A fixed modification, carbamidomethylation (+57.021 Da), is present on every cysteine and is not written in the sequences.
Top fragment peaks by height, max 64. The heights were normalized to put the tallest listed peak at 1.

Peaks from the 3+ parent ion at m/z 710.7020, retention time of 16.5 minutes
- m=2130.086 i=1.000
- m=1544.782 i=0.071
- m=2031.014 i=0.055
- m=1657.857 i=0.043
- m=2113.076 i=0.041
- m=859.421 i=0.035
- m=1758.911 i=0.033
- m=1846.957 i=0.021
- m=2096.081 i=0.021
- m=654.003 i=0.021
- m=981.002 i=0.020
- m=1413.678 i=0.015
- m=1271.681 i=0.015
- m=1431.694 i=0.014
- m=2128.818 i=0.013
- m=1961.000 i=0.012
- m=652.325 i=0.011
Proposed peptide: VANSTIIQHIGHPSEAATAGR, high
Modifications: none
Molecular formula: C90H148N30O30
Intensity explained: 91%
Source protein: Dynein light chain (PDIGIT_LOCUS11806, A0A9W4XNR5)
Protein's organism: Periconia digitata
Residues whose order the peaks leave open: N3-S4, H9-H12, P13-R21
Ions assigned: 652.325 y13^2, 654.003 y19^3, 859.421 y9, 1271.681 b12, 1413.678 y14-18, 1431.694 y14, 1544.782 y15, 1657.857 y16, 1758.911 y17, 2031.014 y20, 2130.086 parent

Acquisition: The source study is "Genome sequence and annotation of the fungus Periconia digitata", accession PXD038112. Species sampled: Periconia digitata. Experimental condition: strain: Y3 (CNCM I-4278); material: mycelium. Protein cleavage by trypsin. Spectrometer: timsTOF Pro.